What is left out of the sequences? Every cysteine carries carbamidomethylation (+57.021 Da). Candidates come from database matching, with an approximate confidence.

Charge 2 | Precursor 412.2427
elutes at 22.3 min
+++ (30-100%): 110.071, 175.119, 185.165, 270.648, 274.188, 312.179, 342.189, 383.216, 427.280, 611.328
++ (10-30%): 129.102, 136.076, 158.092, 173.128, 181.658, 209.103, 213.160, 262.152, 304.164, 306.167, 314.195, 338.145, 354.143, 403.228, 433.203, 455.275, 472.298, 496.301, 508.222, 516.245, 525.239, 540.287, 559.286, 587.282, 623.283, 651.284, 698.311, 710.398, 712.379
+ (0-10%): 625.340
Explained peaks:
175.119  y1
274.188  y2
403.228  y3
540.287  y4
270.648  y4^2
611.328  y5
306.167  y5^2
710.398  y6
213.160  b2
158.092  y1-NH3
185.165  a2
338.145  internal-AHE
110.071  H immonium
Assignment: IVAHEVR (99%)
Modifications: none | Matched intensity: 41% | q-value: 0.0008 | Protein's organism: Mycobacterium tuberculosis | Precursor neutral mass: 822.471 Da | Residues whose order the peaks leave open: none

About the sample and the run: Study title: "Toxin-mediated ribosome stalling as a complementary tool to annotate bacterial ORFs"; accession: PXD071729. Biological source: Mycobacterium tuberculosis H37Rv. Protein cleavage by trypsin. Instrument: Orbitrap Eclipse.